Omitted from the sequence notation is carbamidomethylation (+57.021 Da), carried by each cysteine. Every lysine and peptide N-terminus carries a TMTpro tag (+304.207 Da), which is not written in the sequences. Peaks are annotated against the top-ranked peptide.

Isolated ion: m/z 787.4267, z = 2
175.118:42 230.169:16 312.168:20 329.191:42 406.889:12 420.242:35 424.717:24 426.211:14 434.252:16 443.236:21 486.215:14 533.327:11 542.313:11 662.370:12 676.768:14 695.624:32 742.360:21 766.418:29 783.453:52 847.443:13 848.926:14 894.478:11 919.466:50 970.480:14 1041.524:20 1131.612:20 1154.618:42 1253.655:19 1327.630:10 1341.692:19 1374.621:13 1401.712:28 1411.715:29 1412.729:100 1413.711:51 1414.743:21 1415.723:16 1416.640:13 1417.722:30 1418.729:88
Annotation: 175.118 [y1] | 312.168 [y3-NH3] | 329.191 [y3] | 420.242 [b1] | 426.211 [y4-NH3] | 443.236 [y4] | 533.327 [b2] | 542.313 [y5] | 662.370 [b3] | 766.418 [y8-NH3] | 783.453 [y8] | 894.478 [y9-H2O] | 919.466 [b6] | 1041.524 [y10] | 1131.612 [b8] | 1154.618 [y11]
Possible identities:
1. DIEEGAIVNPGR - 99%
Modifications: only the fixed ones
Formula: C61[13C]7H113N17[15N]2O23
Calculated monoisotopic mass: 1572.8432 Da
Explained intensity: 41%
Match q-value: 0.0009
Source protein: Receptor-type tyrosine-protein phosphatase zeta (PTPRZ1, P23471)
Position in protein: 436-447
Measured neutral mass: 1572.839 Da
Order not shown by the fragments: G5-A6, P10-G11

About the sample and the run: The specimen is from Homo sapiens. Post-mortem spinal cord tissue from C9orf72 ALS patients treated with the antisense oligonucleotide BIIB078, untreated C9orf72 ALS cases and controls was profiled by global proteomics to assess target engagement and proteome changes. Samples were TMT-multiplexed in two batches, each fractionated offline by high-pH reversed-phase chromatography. Experimental condition: run type: fraction series; material: spinal cord tissue; extract: high-pH reversed-phase peptide fraction; fraction: 43. The protein sample was treated with trypsin for digestion. Spectra were recorded on Orbitrap Astral using HCD fragmentation.